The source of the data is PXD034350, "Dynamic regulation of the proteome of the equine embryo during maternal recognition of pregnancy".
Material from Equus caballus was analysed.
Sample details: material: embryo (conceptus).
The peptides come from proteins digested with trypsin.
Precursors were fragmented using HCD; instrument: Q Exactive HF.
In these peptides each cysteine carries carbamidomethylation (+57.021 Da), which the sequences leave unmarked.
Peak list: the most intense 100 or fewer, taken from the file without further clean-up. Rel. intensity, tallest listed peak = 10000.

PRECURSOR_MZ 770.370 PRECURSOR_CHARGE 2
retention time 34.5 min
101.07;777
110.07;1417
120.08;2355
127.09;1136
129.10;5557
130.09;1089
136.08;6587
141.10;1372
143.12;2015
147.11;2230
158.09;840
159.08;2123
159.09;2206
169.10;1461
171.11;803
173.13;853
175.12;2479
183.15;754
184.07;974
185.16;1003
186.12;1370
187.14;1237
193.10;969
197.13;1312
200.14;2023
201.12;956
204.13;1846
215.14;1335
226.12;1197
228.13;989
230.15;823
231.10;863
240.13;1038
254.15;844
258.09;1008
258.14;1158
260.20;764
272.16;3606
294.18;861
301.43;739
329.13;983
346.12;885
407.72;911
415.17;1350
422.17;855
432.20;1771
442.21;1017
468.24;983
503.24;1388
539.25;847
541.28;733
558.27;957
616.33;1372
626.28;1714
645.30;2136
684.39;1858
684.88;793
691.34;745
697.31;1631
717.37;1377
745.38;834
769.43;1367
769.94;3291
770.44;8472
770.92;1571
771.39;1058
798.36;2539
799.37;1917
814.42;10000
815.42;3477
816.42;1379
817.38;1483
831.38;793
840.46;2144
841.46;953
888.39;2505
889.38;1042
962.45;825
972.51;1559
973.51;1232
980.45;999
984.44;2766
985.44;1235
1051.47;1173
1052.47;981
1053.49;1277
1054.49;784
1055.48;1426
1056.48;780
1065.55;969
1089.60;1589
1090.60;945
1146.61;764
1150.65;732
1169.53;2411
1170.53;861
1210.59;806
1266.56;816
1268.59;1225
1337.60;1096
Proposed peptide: TGIVNAWTASNYDK
Confidence: 0.90
Modified residues: none; Chemical formula: C68H102N18O23; Matched intensity: 28%; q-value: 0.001; Measured neutral mass: 1538.725 Da; Residues the ladder does not order: T1-G2, N11-D13
Labelled peaks: 136.08 imm. Y, 129.10 y1-18, 272.16 b3, 984.44 y8, 798.36 y7, 1169.53 y10, 147.11 y1, 159.09 imm. W, 159.08 b2, 799.37 y7 isotope, 626.28 y5, 697.31 y6, 1055.48 y9, 985.44 y8 isotope, 1268.59 y11, 130.09 y1-17, 468.24 b5-17, 1170.53 y10 isotope, 539.25 y4, 254.15 b3-18, 1056.48 y9 isotope, 691.34 y12^2+